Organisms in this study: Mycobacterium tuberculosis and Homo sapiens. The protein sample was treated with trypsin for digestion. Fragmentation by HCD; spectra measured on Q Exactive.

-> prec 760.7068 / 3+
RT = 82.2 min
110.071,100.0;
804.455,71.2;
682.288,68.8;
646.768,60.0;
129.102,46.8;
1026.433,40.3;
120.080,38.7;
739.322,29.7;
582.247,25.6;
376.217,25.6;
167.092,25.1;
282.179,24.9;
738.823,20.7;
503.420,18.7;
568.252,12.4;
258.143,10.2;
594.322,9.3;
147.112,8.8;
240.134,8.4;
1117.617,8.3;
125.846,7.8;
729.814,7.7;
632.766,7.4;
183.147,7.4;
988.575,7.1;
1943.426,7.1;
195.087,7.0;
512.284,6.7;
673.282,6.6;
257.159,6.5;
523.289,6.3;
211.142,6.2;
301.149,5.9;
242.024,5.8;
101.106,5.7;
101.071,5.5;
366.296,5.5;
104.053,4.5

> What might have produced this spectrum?
KGDTFSCMVGHEALPLAFTQK
Confidence in the match: confident

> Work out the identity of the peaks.
101.071	immonium Q
101.106	a1
104.053	immonium M
110.071	immonium H
120.080	immonium F
129.102	y1-H2O
147.112	y1
167.092	internal-GH-CO
183.147	internal-LP-CO
195.087	internal-GH
211.142	internal-LP
257.159	y2-H2O
258.143	y2-NH3
282.179	internal-ALP
301.149	b3
376.217	y3
523.289	y4
582.247	b11^2
594.322	y5
646.768	b12^2
673.282	b13-H2O^2
682.288	b13^2
738.823	b14^2
739.322	b14^2 iso1
804.455	y7
988.575	y9
1026.433	b10
1117.617	y10